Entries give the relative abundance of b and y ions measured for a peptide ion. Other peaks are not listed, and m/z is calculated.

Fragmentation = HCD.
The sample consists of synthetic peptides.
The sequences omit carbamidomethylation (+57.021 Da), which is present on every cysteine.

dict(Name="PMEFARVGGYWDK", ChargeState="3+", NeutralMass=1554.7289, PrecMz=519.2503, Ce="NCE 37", peaks={147.113: (100, "y(1)"), 262.140: (78, "y(2)"), 729.845: (66, "y(12)++"), 664.325: (43, "y(11)++"), 229.101: (34, "b(2)"), 599.804: (26, "y(10)++"), 1198.600: (23, "y(10)"), 448.219: (21, "y(3)"), 945.461: (15, "b(9)"), 1051.532: (13, "y(9)"), 1108.524: (12, "b(10)"), 668.304: (11, "y(5)"), 725.325: (11, "y(6)"), 358.143: (10, "b(3)"), 824.394: (10, "y(7)"), 1327.643: (9, "y(11)"), 554.766: (7, "b(10)++"), 980.495: (6, "y(8)")})

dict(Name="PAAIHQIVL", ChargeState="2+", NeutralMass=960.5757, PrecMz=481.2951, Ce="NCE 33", peaks={309.672: (100, "b(6)++"), 366.214: (22, "b(7)++"), 618.336: (22, "b(6)"), 490.277: (21, "b(5)"), 731.420: (10, "b(7)"), 231.170: (7, "y(2)"), 132.102: (6, "y(1)"), 169.097: (6, "b(2)"), 240.134: (5, "b(3)"), 353.218: (3, "b(4)"), 245.642: (2, "b(5)++"), 415.748: (2, "b(8)++"), 609.372: (2, "y(5)"), 830.488: (2, "b(8)"), 864.530: (1, "y(8)")})

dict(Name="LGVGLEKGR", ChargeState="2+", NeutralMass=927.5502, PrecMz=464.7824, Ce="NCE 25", peaks={408.240: (100, "y(8)++"), 659.383: (90, "y(6)"), 379.730: (76, "y(7)++"), 330.195: (51, "y(6)++"), 489.278: (29, "y(4)"), 815.473: (22, "y(8)"), 360.235: (17, "y(3)"), 602.362: (16, "y(5)"), 171.113: (15, "b(2)"), 758.452: (15, "y(7)"), 270.181: (9, "b(3)"), 327.203: (9, "b(4)"), 232.140: (8, "y(2)"), 440.287: (3, "b(5)"), 569.329: (3, "b(6)"), 175.119: (2, "y(1)"), 301.685: (2, "y(5)++"), 754.446: (1, "b(8)")})

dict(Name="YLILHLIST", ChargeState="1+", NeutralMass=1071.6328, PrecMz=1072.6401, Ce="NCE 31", peaks={640.382: (100, "b(5)"), 753.466: (100, "b(6)"), 390.239: (38, "b(3)"), 277.155: (36, "b(2)"), 866.550: (34, "b(7)"), 570.325: (26, "y(5)"), 503.323: (15, "b(4)"), 953.582: (7, "b(8)"), 683.409: (5, "y(6)"), 433.266: (3, "y(4)")})

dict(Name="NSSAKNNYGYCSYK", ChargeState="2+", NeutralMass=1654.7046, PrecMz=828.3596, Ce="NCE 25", peaks={1168.473: (100, "y(9)"), 727.822: (87, "y(12)++"), 771.338: (57, "y(13)++"), 777.324: (45, "y(6)"), 1296.568: (38, "y(10)"), 202.082: (36, "b(2)"), 557.239: (36, "y(4)"), 1054.430: (36, "y(8)"), 397.208: (32, "y(3)"), 684.306: (26, "y(11)++"), 940.387: (26, "y(7)"), 1099.480: (23, "b(10)"), 289.114: (21, "b(3)"), 310.176: (21, "y(2)"), 360.151: (17, "b(4)"), 648.788: (17, "y(10)++"), 602.289: (15, "b(6)"), 716.332: (15, "b(7)"), 1367.605: (15, "y(11)"), 1454.637: (15, "y(12)"), 147.113: (13, "y(1)"), 720.302: (13, "y(5)"), 879.396: (13, "b(8)"), 1346.543: (13, "b(12)"), 1259.511: (11, "b(11)"), 1509.606: (11, "b(13)"), 488.246: (9, "b(5)")})

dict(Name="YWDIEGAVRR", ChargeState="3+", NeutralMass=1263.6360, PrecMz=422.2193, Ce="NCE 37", peaks={400.741: (100, "y(7)++"), 175.119: (99, "y(1)"), 458.254: (88, "y(8)++"), 279.677: (54, "y(5)++"), 551.294: (44, "y(9)++"), 687.390: (33, "y(6)"), 558.347: (31, "y(5)"), 344.198: (25, "y(6)++"), 800.474: (8, "y(7)"), 915.501: (8, "y(8)"), 251.166: (4, "y(4)++")})

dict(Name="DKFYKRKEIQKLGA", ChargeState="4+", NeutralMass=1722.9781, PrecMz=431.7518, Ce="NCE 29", peaks={494.293: (100, "y(12)+++"), 445.270: (10, "y(11)+++"), 488.949: (9, "b(11)+++"), 147.076: (7, "y(2)"), 388.255: (7, "y(4)"), 403.564: (7, "b(9)+++"), 516.314: (7, "y(5)"), 536.991: (7, "y(13)+++"), 545.651: (7, "b(13)+++"), 585.870: (7, "y(10)++"), 667.401: (6, "y(11)++"), 244.129: (4, "b(2)"), 260.160: (3, "y(3)"), 483.780: (3, "b(7)++"), 526.644: (3, "b(12)+++"), 548.301: (3, "b(8)++"), 604.843: (3, "b(9)++"), 668.872: (3, "b(10)++"), 732.920: (3, "b(11)++"), 365.870: (1, "b(8)+++"), 391.198: (1, "b(3)"), 521.822: (1, "y(9)++"), 629.398: (1, "y(6)")})

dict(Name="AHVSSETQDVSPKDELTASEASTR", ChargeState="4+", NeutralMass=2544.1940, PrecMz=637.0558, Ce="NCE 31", peaks={650.310: (100, "y(6)"), 434.236: (93, "y(4)"), 563.278: (50, "y(5)"), 721.348: (47, "y(7)"), 209.103: (44, "b(2)"), 805.868: (36, "b(15)++"), 363.199: (31, "y(3)"), 308.172: (28, "b(3)"), 822.395: (28, "y(8)"), 955.412: (26, "b(9)"), 611.278: (25, "b(6)"), 1054.480: (25, "b(10)"), 1141.512: (21, "b(11)"), 175.119: (14, "y(1)"), 746.368: (14, "y(14)++"), 862.410: (14, "b(16)++"), 712.326: (12, "b(7)"), 478.209: (11, "b(9)++"), 840.385: (11, "b(8)"), 853.416: (11, "y(16)++"), 395.204: (8, "b(4)"), 702.852: (8, "y(13)++"), 361.177: (7, "y(7)++"), 741.347: (7, "b(14)++"), 276.167: (6, "y(2)"), 325.659: (6, "y(6)++"), 356.667: (6, "b(7)++"), 411.701: (6, "y(8)++"), 527.744: (6, "b(10)++"), 654.326: (6, "y(12)++"), 482.236: (4, "b(5)"), 571.260: (4, "b(11)++"), 619.786: (4, "b(12)++"), 795.902: (4, "y(15)++"), 1056.490: (4, "b(20)++"), 468.243: (3, "y(9)++"), 569.279: (3, "y(16)+++"), 608.958: (3, "b(17)+++"), 912.934: (3, "b(17)++"), 948.453: (3, "b(18)++"), 1064.522: (3, "y(10)"), 1179.549: (3, "y(11)"), 282.143: (1, "y(5)++"), 420.696: (1, "b(8)++")})

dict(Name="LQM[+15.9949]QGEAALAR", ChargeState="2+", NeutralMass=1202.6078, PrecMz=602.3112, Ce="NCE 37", peaks={687.378: (100, "y(7)"), 815.437: (67, "y(8)"), 501.314: (54, "y(5)"), 242.150: (51, "b(2)"), 962.472: (31, "y(9)"), 175.119: (26, "y(1)"), 430.277: (25, "y(4)"), 630.357: (21, "y(6)"), 359.240: (18, "y(3)"), 246.156: (17, "y(2)"), 389.185: (9, "b(3)"), 481.740: (2, "y(9)++")})

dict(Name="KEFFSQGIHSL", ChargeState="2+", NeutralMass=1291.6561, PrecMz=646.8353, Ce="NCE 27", peaks={537.772: (100, "b(9)++"), 581.288: (67, "b(10)++"), 1035.526: (67, "y(9)"), 937.478: (60, "b(8)"), 356.193: (55, "y(3)"), 1164.568: (44, "y(10)"), 741.389: (34, "y(7)"), 888.457: (34, "y(8)"), 110.071: (27, "imm H"), 526.298: (17, "y(5)"), 405.213: (16, "b(3)"), 219.134: (14, "y(2)"), 552.282: (13, "b(4)"), 1074.537: (13, "b(9)"), 258.145: (12, "b(2)"), 654.357: (8, "y(6)"), 824.394: (8, "b(7)"), 767.372: (7, "b(6)"), 639.314: (5, "b(5)"), 132.102: (4, "y(1)"), 412.701: (2, "b(7)++"), 518.267: (2, "y(9)++")})

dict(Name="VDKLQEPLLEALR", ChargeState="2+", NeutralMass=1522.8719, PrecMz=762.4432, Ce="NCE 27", peaks={811.504: (100, "y(7)"), 1068.605: (77, "y(9)"), 655.396: (53, "y(11)++"), 940.546: (51, "y(8)"), 713.383: (44, "b(6)"), 1181.689: (42, "y(10)"), 456.282: (40, "b(4)"), 584.340: (21, "b(5)"), 343.198: (19, "b(3)"), 712.909: (19, "y(12)++"), 359.240: (10, "y(3)"), 488.283: (8, "y(4)"), 175.119: (7, "y(1)"), 601.367: (4, "y(5)"), 1165.646: (4, "b(10)"), 923.520: (3, "b(8)"), 1036.604: (3, "b(9)"), 215.103: (2, "b(2)"), 288.203: (2, "y(2)"), 1236.683: (1, "b(11)"), 1349.767: (1, "b(12)")})

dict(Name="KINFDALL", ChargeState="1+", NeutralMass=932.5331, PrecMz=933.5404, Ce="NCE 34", peaks={618.325: (100, "b(5)"), 802.446: (81, "b(7)"), 689.362: (79, "b(6)"), 503.298: (45, "b(4)"), 356.229: (44, "b(3)"), 242.186: (16, "b(2)"), 245.186: (8, "y(2)"), 692.361: (3, "y(6)"), 132.102: (2, "y(1)")})